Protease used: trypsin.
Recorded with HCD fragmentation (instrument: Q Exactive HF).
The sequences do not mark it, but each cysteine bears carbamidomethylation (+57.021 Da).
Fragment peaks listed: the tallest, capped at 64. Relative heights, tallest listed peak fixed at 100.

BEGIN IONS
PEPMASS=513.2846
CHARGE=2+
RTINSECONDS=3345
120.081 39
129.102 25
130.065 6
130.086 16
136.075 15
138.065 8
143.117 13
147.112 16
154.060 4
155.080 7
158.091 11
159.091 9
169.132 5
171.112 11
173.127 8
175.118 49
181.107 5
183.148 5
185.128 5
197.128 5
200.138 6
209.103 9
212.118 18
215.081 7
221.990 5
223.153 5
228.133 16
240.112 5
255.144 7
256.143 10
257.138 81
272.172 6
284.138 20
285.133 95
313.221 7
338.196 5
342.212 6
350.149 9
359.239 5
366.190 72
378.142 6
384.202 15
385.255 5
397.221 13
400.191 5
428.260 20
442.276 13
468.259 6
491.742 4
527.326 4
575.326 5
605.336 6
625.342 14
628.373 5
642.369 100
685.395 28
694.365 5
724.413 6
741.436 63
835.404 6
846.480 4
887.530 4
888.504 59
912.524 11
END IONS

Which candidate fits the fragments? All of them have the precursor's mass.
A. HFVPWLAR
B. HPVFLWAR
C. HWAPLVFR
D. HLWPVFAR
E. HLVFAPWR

A
Matches among the b and y ions: 7 for A, 2 for B, 2 for C, 2 for D and 2 for E.

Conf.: almost certain, 98%
Fragment ions: y(1) +R (175.12); y(3) +LA (359.24); y(5) +PW (642.37); y(6) +V (741.44); y(7) +F (888.50); b(2) +HF (285.13); b(3) +V (384.20); y(1)-NH3 (158.09); y(3)-NH3 (342.21); y(5)-NH3 (625.34); y(6)-NH3 (724.41); b(3)-H2O (366.19); a(2) (257.14); internal VP-CO (169.13); internal LA (185.13); internal VP (197.13); internal PW-CO (256.14); internal PW (284.14); internal PWL (397.22); internal PWLA (468.26); imm(F) (120.08); imm(W) (159.09)